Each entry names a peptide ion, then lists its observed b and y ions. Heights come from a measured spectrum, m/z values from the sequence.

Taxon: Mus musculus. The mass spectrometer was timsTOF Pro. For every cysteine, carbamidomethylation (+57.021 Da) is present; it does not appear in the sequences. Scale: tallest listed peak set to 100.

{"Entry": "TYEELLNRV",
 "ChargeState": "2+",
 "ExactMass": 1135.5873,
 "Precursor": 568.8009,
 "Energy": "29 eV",
 "mz": [388.230, 394.161, 501.314, 523.203, 614.398, 636.288, 743.441, 749.372, 863.415, 872.484, 1035.547],
 "abundance": [27, 21, 66, 32, 64, 19, 74, 14, 11, 100, 22],
 "ion": ["y(3)", "b(3)", "y(4)", "b(4)", "y(5)", "b(5)", "y(6)", "b(6)", "b(7)", "y(7)", "y(8)"]}

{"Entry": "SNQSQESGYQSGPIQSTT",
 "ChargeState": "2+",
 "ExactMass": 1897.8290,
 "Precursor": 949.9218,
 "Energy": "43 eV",
 "mz": [417.173, 436.204, 545.231, 646.341, 674.274, 703.362, 790.394, 818.328, 918.453, 981.391],
 "abundance": [48, 72, 100, 65, 54, 61, 57, 94, 59, 60],
 "ion": ["b(4)", "y(4)", "b(5)", "y(6)", "b(6)", "y(7)", "y(8)", "b(8)", "y(9)", "b(9)"]}

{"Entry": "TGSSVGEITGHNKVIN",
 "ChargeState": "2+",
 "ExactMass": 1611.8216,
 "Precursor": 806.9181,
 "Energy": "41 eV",
 "mz": [345.213, 432.209, 587.351, 618.273, 724.410, 731.357, 781.432, 882.479, 995.563, 1026.485],
 "abundance": [61, 100, 80, 90, 56, 54, 54, 79, 53, 59],
 "ion": ["y(3)", "b(5)", "y(5)", "b(7)", "y(6)", "b(8)", "y(7)", "y(8)", "y(9)", "b(11)"]}

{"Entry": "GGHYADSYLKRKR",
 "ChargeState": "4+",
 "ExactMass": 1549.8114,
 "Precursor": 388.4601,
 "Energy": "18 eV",
 "mz": [301.122, 350.751, 432.282, 475.798, 486.210, 533.312, 568.830, 601.237, 650.362, 688.269, 700.494],
 "abundance": [90, 94, 86, 100, 59, 66, 81, 84, 56, 30, 82],
 "ion": ["b(6)^2", "y(5)^2", "y(6)^2", "y(7)^2", "b(5)", "y(8)^2", "y(9)^2", "b(6)", "y(10)^2", "b(7)", "y(5)"]}

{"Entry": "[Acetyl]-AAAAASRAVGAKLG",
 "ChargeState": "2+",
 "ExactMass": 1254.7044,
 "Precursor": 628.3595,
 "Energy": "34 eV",
 "mz": [317.218, 327.166, 388.255, 398.203, 445.277, 485.235, 544.345, 615.382, 641.337, 712.374, 771.484, 811.442, 858.516, 868.464, 929.553, 939.501, 1000.590, 1067.596, 1071.627],
 "abundance": [34, 62, 7, 41, 63, 23, 35, 51, 33, 65, 22, 100, 46, 43, 62, 61, 38, 25, 37],
 "ion": ["y(3)", "b(4)", "y(4)", "b(5)", "y(5)", "b(6)", "y(6)", "y(7)", "b(7)", "b(8)", "y(8)", "b(9)", "y(9)", "b(10)", "y(10)", "b(11)", "y(11)", "b(12)", "y(12)"]}

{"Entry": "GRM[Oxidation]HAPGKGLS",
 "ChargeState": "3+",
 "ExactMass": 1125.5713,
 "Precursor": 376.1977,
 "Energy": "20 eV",
 "mz": [404.250, 426.219, 454.730, 461.272, 498.224, 511.272, 558.325, 569.261, 629.362],
 "abundance": [17, 33, 53, 28, 68, 35, 100, 11, 22],
 "ion": ["y(4)", "b(8)^2", "b(9)^2", "y(5)", "b(4)", "b(10)^2", "y(6)", "b(5)", "y(7)"]}

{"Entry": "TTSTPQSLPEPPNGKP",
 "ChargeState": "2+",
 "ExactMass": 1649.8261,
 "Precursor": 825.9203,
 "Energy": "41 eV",
 "mz": [391.182, 415.230, 512.283, 609.336, 616.294, 703.326, 738.378, 816.410, 835.431, 948.515, 1035.547, 1042.505],
 "abundance": [29, 18, 26, 100, 47, 41, 42, 15, 80, 52, 30, 58],
 "ion": ["b(4)", "y(4)", "y(5)", "y(6)", "b(6)", "b(7)", "y(7)", "b(8)", "y(8)", "y(9)", "y(10)", "b(10)"]}

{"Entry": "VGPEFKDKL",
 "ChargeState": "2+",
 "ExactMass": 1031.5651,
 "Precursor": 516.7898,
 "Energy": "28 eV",
 "mz": [375.224, 383.193, 503.319, 530.261, 650.387, 658.356, 773.383, 779.430, 876.483, 901.478, 933.504],
 "abundance": [30, 15, 53, 15, 75, 23, 18, 52, 55, 22, 100],
 "ion": ["y(3)", "b(4)", "y(4)", "b(5)", "y(5)", "b(6)", "b(7)", "y(6)", "y(7)", "b(8)", "y(8)"]}

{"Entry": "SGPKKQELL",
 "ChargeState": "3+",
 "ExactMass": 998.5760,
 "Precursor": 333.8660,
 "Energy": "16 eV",
 "mz": [378.206, 428.269, 434.748, 456.779, 498.303, 626.362, 630.382, 755.405],
 "abundance": [69, 75, 93, 100, 60, 19, 22, 43],
 "ion": ["b(7)^2", "y(7)^2", "b(8)^2", "y(8)^2", "b(5)", "b(6)", "y(5)", "b(7)"]}

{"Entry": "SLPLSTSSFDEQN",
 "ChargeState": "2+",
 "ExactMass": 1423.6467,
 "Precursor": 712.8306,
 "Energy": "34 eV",
 "mz": [298.176, 390.162, 411.260, 498.292, 505.189, 599.340, 652.257, 686.372, 739.289, 773.404, 826.321, 927.369, 1014.401],
 "abundance": [92, 100, 28, 12, 55, 97, 27, 64, 26, 38, 67, 64, 51],
 "ion": ["b(3)", "y(3)", "b(4)", "b(5)", "y(4)", "b(6)", "y(5)", "b(7)", "y(6)", "b(8)", "y(7)", "y(8)", "y(9)"]}

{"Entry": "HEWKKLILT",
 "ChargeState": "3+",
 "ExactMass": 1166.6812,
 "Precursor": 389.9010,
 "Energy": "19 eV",
 "mz": [411.735, 451.297, 453.188, 468.277, 524.819, 581.283, 587.413, 709.378, 822.462],
 "abundance": [31, 20, 25, 52, 100, 9, 10, 16, 20],
 "ion": ["b(6)^2", "y(7)^2", "b(3)", "b(7)^2", "b(8)^2", "b(4)", "y(5)", "b(5)", "b(6)"]}